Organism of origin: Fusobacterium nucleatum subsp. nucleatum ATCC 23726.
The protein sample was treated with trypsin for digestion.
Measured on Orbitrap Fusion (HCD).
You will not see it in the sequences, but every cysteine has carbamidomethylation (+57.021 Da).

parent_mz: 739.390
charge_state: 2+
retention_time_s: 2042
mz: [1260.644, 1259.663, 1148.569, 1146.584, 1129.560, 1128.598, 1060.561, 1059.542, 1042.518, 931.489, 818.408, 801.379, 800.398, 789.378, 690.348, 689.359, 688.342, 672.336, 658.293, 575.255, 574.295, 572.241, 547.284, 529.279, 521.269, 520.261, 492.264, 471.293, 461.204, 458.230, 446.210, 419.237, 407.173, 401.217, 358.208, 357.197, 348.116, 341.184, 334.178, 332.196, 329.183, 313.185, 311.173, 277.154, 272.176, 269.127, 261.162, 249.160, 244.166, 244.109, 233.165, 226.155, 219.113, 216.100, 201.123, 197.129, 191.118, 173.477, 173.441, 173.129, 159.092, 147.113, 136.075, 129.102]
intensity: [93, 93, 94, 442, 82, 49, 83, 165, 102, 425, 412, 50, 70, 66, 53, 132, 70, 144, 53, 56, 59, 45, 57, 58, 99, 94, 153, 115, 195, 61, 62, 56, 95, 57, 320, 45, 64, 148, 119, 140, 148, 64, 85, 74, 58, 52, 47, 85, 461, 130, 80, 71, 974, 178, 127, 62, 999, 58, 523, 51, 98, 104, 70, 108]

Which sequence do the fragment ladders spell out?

The precursor at m/z 739.390 with charge 2+ has a neutral mass of 1476.765 Da.

Series: y; read from: C-terminus; start: water plus a proton (19.018):
y1 147.113: +128.095 = K
y2 244.166: +97.053 = P
y3 358.208: +114.042 = N
y4 471.293: +113.085 = L/I
y 689.359: +218.066 = a gap (could be A + M(+15.99), or M + S, in either order)
y 818.408: +129.049 = E
y 931.489: +113.081 = L/I
y 1059.542: +128.053 = Q
y 1146.584: +87.042 = S
y 1259.663: +113.079 = L/I
Delta mass, final y ion to intact peptide (MH+): 218.11 = a gap (could be A + F, in either order)

b series read N-terminus first; origin at a proton (1.007):
b2 219.113: +218.106 = a gap (could be A + F, in either order)
b3 332.196: +113.083 = L/I
b4 419.237: +87.041 = S
b5 547.284: +128.047 = Q

These singly charged ions give only part of the sequence: <218.106>LSQLE<218.066>LNPK. Each L may be isoleucine.

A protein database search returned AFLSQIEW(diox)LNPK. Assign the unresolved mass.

- AF: calculated 218.106, observed 218.106
- W(diox): calculated 218.069, observed 218.066
Its calculated mass is 1476.761 Da, and the precursor gives 1476.765.

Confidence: 90%
Fragment assignments:
191.118 → a2
219.113 → b2
244.166 → y2
1146.584 → y9
931.489 → y7
818.408 → y6
358.208 → y3
461.204 → int(IEW(diox))
216.100 → int(SQ)
1059.542 → y8
341.184 → y3-NH3
329.183 → int(LSQ)
672.336 → y5-NH3
332.196 → b3
689.359 → y5
201.123 → int(LS)
471.293 → y4
129.102 → y1-H2O
147.113 → y1
1042.518 → y8-NH3
521.269 → y8-H2O^2
159.092 → W immonium
1259.663 → y10
311.173 → int(LSQ-H2O)
1129.560 → y9-NH3
233.165 → int(FL-CO)
226.155 → y2-H2O
800.398 → y6-H2O
529.279 → b5-H2O
401.217 → b4-H2O
547.284 → b5
419.237 → b4
173.129 → int(LS-CO)
801.379 → y6-NH3
261.162 → int(FL)